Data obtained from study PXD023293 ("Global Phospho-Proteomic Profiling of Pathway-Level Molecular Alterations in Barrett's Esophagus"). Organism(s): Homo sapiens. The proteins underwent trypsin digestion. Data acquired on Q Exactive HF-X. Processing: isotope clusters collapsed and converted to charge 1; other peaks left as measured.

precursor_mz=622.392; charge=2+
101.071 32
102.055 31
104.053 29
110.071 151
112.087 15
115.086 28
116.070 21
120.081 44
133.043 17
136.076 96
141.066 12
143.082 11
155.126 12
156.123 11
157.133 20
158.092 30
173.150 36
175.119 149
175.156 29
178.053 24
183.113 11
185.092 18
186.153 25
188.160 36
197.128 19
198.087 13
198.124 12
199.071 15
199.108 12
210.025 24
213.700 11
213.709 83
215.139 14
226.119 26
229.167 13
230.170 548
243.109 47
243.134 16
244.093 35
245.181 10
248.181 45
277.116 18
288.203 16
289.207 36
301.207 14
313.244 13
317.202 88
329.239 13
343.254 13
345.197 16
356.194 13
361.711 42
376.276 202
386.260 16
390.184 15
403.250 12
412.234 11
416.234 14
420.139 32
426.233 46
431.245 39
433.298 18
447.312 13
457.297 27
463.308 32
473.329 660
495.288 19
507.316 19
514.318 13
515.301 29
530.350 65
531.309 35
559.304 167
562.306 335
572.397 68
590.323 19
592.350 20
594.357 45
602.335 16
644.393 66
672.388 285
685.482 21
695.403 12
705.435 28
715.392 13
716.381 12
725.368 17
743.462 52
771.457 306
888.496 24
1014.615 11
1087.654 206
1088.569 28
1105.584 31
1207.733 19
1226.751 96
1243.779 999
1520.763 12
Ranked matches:
- (+229.16)-SNQLVPK(+229.16) [firm]
Modifications: a TMT 6/10/11-plex tag on the N-terminus and a TMT 6/10/11-plex tag on K7; Calculated monoisotopic mass: 1242.7702 Da; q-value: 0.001; Source protein: Formin-1 (FMN1, Q68DA7); Species: Homo sapiens; Residues whose order the peaks leave open: none
Explained peaks:
101.071: imm(Q)
230.170: whole tag
289.207: a1
317.202: b1
356.194: internal-NQL
376.276: y1
403.250: a2
431.245: b2
473.329: y2
531.309: a3
559.304: b3
572.397: y3
644.393: a4
672.388: b4
685.482: y4
743.462: a5
771.457: b5
1243.779: precursor